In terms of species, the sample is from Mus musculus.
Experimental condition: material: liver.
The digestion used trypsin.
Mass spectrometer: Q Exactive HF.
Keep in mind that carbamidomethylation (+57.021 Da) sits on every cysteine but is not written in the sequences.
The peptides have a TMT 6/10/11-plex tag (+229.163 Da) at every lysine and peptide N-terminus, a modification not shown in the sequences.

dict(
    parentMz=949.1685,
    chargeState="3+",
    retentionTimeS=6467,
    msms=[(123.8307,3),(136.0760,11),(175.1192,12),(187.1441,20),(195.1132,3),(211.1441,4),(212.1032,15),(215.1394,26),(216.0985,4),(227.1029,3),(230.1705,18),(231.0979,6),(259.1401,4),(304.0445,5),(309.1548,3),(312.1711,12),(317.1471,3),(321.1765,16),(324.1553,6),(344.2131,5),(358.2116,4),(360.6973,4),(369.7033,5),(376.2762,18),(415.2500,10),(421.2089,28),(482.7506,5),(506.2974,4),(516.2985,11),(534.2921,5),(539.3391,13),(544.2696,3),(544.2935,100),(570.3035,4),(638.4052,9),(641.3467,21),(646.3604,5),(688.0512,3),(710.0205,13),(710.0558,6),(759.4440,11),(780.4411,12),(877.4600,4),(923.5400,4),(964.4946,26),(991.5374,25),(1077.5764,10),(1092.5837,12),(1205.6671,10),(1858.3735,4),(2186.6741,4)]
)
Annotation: b3 544.2935, internal EPPP 421.2089, b7 964.4946, internal LT 215.1394, y8 991.5374, b4 641.3467, internal LT-CO 187.1441, intact tag 230.1705, internal PN 212.1032, y9 1092.5837, y6 780.4411, y1 175.1192, a3 516.2985, imm(Y) 136.0760, y10 1205.6671, b2 415.2500, b8 1077.5764, internal EPP 324.1553, internal TE 231.0979, b1 344.2131, internal PPPEL 534.2921, y4 570.3035, y7-NH3 877.4600, internal PI 211.1441, internal PIF 358.2116, y2-NH3 259.1401, internal EP 227.1029, internal PNP 309.1548, internal PP 195.1132
Hits:
1. NAEPPPELLTEGYITPNPIFFTR	firm, 99%
PTMs: only the fixed ones
Calculated monoisotopic mass: 2844.4901 Da
Share of listed intensity explained: 73%
Protein match: Sulfite oxidase, mitochondrial (Suox, Q8R086)
Residues: 196-218
Order not shown by the fragments: P5-E7, L9-Y13, P16-N17, P18-I19, F20-T22